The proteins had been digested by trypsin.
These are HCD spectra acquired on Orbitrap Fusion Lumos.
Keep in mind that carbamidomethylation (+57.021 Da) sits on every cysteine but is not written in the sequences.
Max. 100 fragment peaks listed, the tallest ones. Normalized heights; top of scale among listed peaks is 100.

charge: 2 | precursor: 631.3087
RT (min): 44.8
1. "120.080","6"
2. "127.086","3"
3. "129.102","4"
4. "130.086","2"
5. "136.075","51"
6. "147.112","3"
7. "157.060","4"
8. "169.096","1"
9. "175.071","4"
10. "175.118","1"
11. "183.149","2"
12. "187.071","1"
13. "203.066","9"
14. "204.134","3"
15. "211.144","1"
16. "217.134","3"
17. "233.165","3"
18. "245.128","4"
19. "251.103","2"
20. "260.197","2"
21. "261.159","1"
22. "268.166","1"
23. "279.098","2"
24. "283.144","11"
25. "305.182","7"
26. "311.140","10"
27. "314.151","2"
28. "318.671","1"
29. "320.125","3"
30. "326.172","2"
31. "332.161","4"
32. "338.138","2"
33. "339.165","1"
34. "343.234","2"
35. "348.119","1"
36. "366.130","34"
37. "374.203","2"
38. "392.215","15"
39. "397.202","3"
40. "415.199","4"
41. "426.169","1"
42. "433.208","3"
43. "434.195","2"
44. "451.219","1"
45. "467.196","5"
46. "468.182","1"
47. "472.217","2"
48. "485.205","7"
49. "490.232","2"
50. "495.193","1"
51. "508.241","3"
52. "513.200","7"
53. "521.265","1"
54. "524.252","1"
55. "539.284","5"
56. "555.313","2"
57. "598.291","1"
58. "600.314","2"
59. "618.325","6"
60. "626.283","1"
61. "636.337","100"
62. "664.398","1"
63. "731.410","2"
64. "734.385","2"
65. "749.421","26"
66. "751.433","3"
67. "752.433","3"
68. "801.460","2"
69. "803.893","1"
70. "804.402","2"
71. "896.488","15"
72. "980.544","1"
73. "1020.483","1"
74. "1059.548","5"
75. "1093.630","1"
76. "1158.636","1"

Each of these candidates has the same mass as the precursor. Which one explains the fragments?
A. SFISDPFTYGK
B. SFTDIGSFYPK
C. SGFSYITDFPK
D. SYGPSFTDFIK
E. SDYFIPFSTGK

SDYFIPFSTGK, candidate E. Matched b and y ions: 2 for A, 1 for B, 1 for C, 3 for D and 14 for E.

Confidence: 0.99
Assignments:
ion	m/z
Imm-F	120.080
y1-H2O	129.102
y1-NH3	130.086
Imm-Y	136.075
y1	147.112
a2	175.071
int IP-CO	183.149
b2	203.066
y2	204.134
int IP	211.144
int PF-CO	217.134
int FI-CO	233.165
int PF	245.128
int DY-CO	251.103
int FI	261.159
int DY	279.098
int YF-CO	283.144
y3	305.182
int YF	311.140
int PFS-H2O	314.151
y6^2	318.671
int PFS	332.161
a3	338.138
b3-H2O	348.119
b3	366.130
y4-H2O	374.203
y4	392.215
int DYF	426.169
int PFST	433.208
a4	485.205
int PFSTG	490.232
b4-H2O	495.193
b4	513.200
y5	539.284
a5	598.291
y6-H2O	618.325
b5	626.283
y6	636.337
y7-H2O	731.410
y7	749.421
y8	896.488
y9	1059.548